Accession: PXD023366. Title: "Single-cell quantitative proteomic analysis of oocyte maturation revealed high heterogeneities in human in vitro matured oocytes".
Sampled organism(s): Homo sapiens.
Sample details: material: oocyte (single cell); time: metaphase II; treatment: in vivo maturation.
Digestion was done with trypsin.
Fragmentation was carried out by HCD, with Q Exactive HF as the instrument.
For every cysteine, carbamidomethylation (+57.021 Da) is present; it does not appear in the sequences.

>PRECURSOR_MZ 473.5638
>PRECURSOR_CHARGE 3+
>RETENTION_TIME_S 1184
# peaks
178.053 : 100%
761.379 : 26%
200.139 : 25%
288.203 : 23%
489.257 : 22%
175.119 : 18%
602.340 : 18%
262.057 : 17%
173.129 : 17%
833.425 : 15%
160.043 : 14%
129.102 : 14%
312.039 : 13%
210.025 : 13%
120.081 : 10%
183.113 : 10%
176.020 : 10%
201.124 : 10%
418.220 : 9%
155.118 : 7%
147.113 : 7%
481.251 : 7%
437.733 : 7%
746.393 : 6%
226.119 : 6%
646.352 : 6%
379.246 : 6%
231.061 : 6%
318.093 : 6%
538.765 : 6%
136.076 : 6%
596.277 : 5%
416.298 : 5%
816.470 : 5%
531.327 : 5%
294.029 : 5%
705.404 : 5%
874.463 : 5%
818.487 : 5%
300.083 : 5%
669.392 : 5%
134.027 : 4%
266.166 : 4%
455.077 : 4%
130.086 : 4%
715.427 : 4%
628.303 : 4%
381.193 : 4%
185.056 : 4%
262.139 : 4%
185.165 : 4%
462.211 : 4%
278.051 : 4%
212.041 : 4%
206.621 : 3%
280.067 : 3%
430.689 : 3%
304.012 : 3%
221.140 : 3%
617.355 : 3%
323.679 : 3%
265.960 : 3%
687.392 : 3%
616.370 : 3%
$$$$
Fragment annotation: {"175.119": "y1", "288.203": "y2", "416.298": "y3", "531.327": "y4", "266.166": "y4²⁺", "646.352": "y5", "323.679": "y5²⁺", "761.379": "y6", "381.193": "y6²⁺", "874.463": "y7", "437.733": "y7²⁺", "481.251": "y8²⁺", "538.765": "y9²⁺", "596.277": "y10²⁺", "200.139": "a2", "300.083": "internal-DDS-H2O", "318.093": "internal-DDS"}
Top candidate: NLDDSIDDDKLR
Conf.: very strong
Next best: none
Formula: C57H95N17O25
Precursor mass error: +0.8 ppm
Matched intensity: 27%
Backbone bonds with an ion: 10 of 11
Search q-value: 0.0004
Observed mass: 1417.670 Da
Order taken from the database: N1-L2
Likely also present: KIHPQTIIAGWR [z=3] - b3 379.246, y3 418.220, y4 489.257, y5 602.340, b6 705.404, y6 715.427, y7 816.470, b7 818.487